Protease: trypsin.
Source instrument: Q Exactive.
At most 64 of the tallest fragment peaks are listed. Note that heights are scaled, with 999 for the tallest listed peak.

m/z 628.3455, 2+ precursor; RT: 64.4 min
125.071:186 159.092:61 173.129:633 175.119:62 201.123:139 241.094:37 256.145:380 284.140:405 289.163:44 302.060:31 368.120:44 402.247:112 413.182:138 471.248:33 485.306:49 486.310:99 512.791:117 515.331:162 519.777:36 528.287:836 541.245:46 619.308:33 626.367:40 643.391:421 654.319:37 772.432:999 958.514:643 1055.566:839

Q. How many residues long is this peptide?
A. 10 residues.

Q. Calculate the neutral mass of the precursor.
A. 1254.676 Da, found by subtracting 1.00728 from the m/z and multiplying the difference by 2.

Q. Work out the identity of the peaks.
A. imm. W 159.09, a2 173.13, y1 175.12, b2 201.12, internal PW-CO 256.15, internal PW 284.14, y2 289.16, y3 402.25, internal PWE 413.18, y7-NH3 2+ 471.25, y4 515.33, y8-NH3 2+ 519.78, y8 2+ 528.29, internal PWEQ 541.25, y5-NH3 626.37, y5 643.39, y6 772.43, y7 958.51, y8 1055.57

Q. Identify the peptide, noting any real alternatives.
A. TVPWEQLLNR
Est. probability: 99%

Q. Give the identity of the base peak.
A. That's y6 at m/z 772.432, in other words the last 6 residues (EQLLNR), charge 1+.